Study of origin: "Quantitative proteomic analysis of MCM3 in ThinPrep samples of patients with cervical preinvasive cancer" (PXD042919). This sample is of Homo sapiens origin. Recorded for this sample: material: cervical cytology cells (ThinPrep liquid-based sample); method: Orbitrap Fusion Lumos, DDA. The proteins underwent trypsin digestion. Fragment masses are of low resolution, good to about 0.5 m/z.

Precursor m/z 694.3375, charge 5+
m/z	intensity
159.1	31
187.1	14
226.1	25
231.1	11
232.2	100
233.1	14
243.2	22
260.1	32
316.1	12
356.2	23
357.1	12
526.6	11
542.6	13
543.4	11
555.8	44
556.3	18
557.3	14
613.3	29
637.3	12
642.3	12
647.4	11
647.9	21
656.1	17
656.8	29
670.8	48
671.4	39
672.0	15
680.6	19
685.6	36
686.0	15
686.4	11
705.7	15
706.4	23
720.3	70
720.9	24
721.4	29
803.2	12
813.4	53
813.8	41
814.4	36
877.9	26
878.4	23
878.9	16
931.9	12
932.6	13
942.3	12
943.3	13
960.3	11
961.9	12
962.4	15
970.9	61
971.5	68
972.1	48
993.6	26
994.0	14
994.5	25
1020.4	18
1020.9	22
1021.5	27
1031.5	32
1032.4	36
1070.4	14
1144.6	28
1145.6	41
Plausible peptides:
1. C(+57.02)VTEGQGDRQPTVVGEEWVDDHSRETVILR [90%]
Precursor error: -0.7 ppm | Intensity explained: 31% | From protein: Cornulin (CRNN, Q9UBG3) | Taxon: Homo sapiens | Neutral mass: 3466.651 Da | Residues the ladder does not order: C1-V2, T3-Q6, G7-V13, G15-E17, H22-R30
Peak assignments:
  555.8 y9^2+
  670.8 y11^2+
  720.3 y12^2+
  813.4 y13^2+
  971.5 y16^2+
  647.9 y16^3+
  1020.9 y17^2+
  931.9 y24^3+
  260.1 b2
  232.2 a2
  1070.4 y18^2+ or y28^3+
  159.1 immonium W